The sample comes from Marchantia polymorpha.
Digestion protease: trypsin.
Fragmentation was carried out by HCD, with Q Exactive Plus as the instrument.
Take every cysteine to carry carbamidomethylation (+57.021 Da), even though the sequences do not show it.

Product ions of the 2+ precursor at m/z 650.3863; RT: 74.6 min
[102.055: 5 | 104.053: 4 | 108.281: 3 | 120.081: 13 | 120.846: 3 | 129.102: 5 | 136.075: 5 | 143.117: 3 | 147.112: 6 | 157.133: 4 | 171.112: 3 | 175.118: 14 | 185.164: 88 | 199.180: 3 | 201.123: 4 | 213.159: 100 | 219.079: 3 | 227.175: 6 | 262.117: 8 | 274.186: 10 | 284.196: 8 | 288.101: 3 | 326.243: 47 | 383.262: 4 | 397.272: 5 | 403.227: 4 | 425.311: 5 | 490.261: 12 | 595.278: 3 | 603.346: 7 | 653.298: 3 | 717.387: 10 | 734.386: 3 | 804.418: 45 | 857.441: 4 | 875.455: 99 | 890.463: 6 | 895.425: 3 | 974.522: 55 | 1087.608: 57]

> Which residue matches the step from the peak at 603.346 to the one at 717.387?
The two peaks differ by 114.041; this matches asparagine (N), residue mass 114.043.

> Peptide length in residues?
12 residues.

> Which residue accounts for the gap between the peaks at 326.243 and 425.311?
The residue matching the gap of 99.068 is valine (V), residue mass 99.068.

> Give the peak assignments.
175.118 (y1 +R), 274.186 (y2 +V), 403.227 (y3 +E), 490.261 (y4 +S), 603.346 (y5 +L), 717.387 (y6 +N), 804.418 (y7 +S), 875.455 (y8 +A), 974.522 (y9 +V), 1087.608 (y10 +L), 213.159 (b2 +VI), 326.243 (b3 +L), 425.311 (b4 +V), 857.441 (y8-H2O), 185.164 (a2), 143.117 (VA-CO internal), 171.112 (VA internal), 199.180 (IL-CO internal), 201.123 (LS internal), 227.175 (IL internal), 284.196 (LVA internal), 102.055 (immonium E)

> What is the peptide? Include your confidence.
VILVASNLSEVR
ID confidence: 99%

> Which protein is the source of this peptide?
Ion transport domain-containing protein (AXG93_509s1530, A0A176W9B8), residues 204 to 215.

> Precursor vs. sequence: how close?
The theoretical m/z is 650.3852, which gives an error of +1.7 ppm.

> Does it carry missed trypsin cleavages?
Count: 0.